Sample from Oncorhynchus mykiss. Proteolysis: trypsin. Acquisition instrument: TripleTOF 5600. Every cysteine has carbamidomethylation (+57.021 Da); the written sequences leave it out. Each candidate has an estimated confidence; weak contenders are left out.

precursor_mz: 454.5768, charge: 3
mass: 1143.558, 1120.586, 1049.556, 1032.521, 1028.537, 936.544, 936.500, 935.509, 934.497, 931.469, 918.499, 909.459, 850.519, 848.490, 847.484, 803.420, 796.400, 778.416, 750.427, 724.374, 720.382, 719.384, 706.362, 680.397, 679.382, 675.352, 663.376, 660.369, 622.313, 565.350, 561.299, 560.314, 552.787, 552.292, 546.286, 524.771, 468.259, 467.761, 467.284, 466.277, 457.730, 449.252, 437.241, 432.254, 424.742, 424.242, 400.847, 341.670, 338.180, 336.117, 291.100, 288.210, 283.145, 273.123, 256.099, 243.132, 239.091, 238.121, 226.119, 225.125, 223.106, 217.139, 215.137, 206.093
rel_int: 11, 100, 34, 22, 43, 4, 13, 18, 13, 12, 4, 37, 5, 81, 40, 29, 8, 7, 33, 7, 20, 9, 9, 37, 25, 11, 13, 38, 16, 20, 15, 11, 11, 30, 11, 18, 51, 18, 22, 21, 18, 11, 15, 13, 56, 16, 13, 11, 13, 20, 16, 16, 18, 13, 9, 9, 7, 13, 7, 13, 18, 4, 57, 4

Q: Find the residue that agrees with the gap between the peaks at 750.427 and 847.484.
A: Delta = 97.057; match: proline (P) (residue mass 97.053).

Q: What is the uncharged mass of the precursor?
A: 1360.709 Da; that is (m/z − 1.00728) times 3.

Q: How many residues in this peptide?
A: 12 amino acid residues.

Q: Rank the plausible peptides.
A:
* EIANSPANVYRK | 99%

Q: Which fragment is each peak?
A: a2 at 215.14, b2-H2O at 225.13, b2 at 243.13, y7++ at 424.24, y3-NH3 at 449.25, y3 at 466.28, y8++ at 467.76, y9++ at 524.77, y4 at 565.35, y5 at 679.38, y6 at 750.43, y7 at 847.48, y8 at 934.50